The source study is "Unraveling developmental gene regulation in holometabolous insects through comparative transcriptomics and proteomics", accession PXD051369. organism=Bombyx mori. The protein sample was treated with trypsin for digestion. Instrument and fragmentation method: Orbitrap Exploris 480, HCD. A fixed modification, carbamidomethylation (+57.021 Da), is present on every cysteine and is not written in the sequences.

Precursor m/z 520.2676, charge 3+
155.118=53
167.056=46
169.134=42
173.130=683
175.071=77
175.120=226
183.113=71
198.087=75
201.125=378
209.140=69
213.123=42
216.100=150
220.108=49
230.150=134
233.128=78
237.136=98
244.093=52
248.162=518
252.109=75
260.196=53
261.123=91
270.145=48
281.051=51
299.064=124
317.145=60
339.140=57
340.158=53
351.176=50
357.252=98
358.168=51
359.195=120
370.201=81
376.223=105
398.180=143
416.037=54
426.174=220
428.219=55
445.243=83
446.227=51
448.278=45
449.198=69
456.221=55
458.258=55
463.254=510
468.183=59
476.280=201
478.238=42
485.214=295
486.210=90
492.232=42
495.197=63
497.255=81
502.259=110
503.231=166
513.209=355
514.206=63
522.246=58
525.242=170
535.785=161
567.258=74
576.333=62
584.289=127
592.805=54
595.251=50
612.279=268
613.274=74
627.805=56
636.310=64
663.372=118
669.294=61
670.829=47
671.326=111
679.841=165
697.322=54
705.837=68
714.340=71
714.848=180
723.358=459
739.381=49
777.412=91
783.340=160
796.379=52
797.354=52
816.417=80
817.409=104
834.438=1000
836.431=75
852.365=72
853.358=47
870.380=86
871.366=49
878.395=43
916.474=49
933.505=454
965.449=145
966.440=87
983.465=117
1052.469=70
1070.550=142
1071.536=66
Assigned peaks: y2 +TK (248.162), y3 +Q (376.223), y4 +S (463.254), y5 +I (576.333), y6 +S (663.372), y7 +N (777.412), y8 +G (834.438), y9 +V (933.505), y10 +H (1070.550), y10^2 (535.785), y11^2 +N (592.805), y13^2 +SS (679.841), y14^2 +S (723.358), b2 +IS (201.125), b10 (983.465), b10^2 (492.232), y2-H2O (230.150), y3-NH3 (359.195), y4-H2O (445.243), y4-NH3 (446.227), y8-H2O (816.417), y8-NH3 (817.409), y9-NH3 (916.474), y9-H2O^2 (458.258), y11-NH3^2 (584.289), y12-NH3^2 (627.805), y13-H2O^2 (670.829), y13-NH3^2 (671.326), y14-NH3^2 (714.848), b2-H2O (183.113), b3-H2O (270.145), b10-H2O (965.449), b10-NH3 (966.440), a2 (173.130), int SS (175.071), int SQ-H2O (198.087), int HV-CO (209.140), int SQ (216.100), int HV (237.136), int NH (252.109), int SQT (317.145), int SSNH (426.174)
Match: ISSSNHVGNSISQTK (confidence 99%)
Modified residues: none | Formula: C63H107N21O25 | Error: +4.0 ppm | Bonds covered: 12 of 14 | From protein: RNA helicase (A0A8R2LZM7) | Position in protein: 7-21 | Organism: Bombyx mori | Order taken from the database: T14-K15